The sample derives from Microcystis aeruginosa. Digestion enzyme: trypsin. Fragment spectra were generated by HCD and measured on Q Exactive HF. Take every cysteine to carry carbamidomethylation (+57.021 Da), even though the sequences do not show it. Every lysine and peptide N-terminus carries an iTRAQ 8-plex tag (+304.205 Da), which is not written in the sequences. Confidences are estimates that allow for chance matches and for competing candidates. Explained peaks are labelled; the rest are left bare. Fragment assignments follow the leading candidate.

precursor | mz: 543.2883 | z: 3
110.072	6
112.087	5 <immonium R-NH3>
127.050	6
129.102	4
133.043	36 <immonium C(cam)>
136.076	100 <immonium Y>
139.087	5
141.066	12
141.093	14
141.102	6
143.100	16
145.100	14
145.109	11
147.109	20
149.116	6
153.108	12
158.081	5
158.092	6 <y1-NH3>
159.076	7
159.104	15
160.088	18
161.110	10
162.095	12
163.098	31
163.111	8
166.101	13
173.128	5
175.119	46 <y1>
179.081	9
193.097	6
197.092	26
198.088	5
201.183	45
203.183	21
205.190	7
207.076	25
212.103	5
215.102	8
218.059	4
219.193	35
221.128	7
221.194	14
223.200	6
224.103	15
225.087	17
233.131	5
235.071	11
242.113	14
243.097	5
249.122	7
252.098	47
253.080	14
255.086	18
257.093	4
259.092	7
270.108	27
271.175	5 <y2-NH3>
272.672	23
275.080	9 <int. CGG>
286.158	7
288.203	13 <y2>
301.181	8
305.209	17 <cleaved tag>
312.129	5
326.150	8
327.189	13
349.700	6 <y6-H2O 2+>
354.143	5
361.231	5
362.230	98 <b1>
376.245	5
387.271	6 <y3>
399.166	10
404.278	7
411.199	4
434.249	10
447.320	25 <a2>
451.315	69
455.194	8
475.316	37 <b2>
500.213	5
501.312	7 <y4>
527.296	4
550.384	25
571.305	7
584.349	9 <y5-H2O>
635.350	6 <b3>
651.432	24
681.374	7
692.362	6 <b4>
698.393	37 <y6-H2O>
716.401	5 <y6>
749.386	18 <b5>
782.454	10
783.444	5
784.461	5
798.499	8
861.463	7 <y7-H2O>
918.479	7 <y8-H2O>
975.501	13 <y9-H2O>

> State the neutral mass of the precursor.
1626.843 Da, obtained as 3 × (m/z − 1.00728).

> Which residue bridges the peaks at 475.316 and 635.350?
The step is 160.034; cysteine (C) with carbamidomethylation has residue mass 160.031 and matches it.

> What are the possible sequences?
GLCGGYNTNVIR, 99%

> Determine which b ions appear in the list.
b1, b2, b3, b4 and b5.

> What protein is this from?
ATP synthase gamma chain (atpG, B0JWV2), residues 88 to 99.